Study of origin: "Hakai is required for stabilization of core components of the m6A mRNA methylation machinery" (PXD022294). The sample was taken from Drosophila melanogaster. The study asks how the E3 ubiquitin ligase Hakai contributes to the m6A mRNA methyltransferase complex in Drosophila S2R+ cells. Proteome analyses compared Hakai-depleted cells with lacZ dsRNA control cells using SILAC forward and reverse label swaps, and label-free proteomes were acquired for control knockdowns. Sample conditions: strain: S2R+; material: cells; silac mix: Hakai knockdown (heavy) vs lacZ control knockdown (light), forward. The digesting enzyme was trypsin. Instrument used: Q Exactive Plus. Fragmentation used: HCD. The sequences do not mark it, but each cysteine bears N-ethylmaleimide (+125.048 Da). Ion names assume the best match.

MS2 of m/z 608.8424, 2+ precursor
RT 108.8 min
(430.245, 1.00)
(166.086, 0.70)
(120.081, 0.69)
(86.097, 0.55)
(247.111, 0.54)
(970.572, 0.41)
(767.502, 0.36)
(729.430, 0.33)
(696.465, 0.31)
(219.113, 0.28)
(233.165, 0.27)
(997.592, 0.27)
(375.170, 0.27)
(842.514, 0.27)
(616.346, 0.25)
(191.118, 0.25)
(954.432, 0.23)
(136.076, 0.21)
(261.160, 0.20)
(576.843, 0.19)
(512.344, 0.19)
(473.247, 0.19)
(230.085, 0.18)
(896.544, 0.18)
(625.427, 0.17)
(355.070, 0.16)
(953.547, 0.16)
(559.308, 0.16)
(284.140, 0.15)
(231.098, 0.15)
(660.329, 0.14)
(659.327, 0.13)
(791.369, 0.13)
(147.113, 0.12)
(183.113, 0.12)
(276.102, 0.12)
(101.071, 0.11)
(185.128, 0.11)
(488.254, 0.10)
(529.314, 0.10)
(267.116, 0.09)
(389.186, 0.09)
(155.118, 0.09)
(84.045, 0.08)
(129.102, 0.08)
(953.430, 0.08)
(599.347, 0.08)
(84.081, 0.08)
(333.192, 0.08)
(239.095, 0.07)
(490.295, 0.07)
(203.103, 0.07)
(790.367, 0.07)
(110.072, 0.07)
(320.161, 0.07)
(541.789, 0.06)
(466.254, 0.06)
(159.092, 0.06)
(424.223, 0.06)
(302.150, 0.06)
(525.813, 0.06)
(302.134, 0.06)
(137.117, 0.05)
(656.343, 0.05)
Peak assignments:
- y1 +K, 147.113
- y2 +W, 333.192
- y3 +P, 430.245
- y4 +V, 529.314
- y5 +S, 616.346
- y6 +L, 729.430
- y7 +L, 842.514
- y8 +Q, 970.572
- y9²⁺ +M[Oxidation], 559.308
- b2 +VM[Oxidation], 247.111
- b3 +Q, 375.170
- b4 +L, 488.254
- y1-H2O, 129.102
- y8-NH3, 953.547
- b2-CH4SO, 183.113
- precursor-CH4SO²⁺, 576.843
- int(M[Oxidation]QL), 389.186
- Q-NH3 immonium, 84.045
- K-NH3 immonium, 84.081
- L/I immonium, 86.097
- Q immonium, 101.071
- W immonium, 159.092
First choice: VM[Oxidation]QLLSVPWK [almost certain]
Formula: C57H93N13O14S
Precursor mass error: +1.4 ppm
Matched intensity: 42%
Bond coverage: 9 of 9
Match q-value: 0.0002
From protein: Phenylalanine--tRNA ligase beta subunit (beta-PheRS, Q9VCA5)
Measured neutral mass: 1215.670 Da